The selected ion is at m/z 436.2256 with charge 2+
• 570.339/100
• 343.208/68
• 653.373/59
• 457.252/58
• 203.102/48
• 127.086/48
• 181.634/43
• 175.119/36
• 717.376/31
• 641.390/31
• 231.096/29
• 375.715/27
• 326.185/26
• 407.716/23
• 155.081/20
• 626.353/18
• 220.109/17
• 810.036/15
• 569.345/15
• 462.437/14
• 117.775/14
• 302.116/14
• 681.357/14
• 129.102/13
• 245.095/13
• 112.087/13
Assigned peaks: 175.119 y1; 343.208 y3; 457.252 y4; 570.339 y5; 717.376 y6; 407.716 y7++; 155.081 b2; 302.116 b3; 326.185 y3-NH3; 653.373 y6-CH4SO; 375.715 y7-CH4SO++; 127.086 a2; 245.095 PM[Oxidation] internal; 112.087 imm. R-NH3
Best candidate: GPM[Oxidation]LNPAR
Probability: 99%
Runners-up: none in contention
Formula: C36H62N12O11S | Monoisotopic mass: 870.4382 Da | Mass error: -1.7 ppm | Intensity explained: 66% | Cleavages seen: 6 of 7 | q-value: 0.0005

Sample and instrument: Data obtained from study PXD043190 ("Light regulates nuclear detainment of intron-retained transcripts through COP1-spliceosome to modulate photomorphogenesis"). The sample is from Arabidopsis thaliana. Sample details: genotype: DCS1 overexpression (YFP tag); treatment: immunoprecipitation bait DCS1 (YFP tag). Digestion was done with trypsin. Instrument = Orbitrap Fusion; fragmentation = HCD.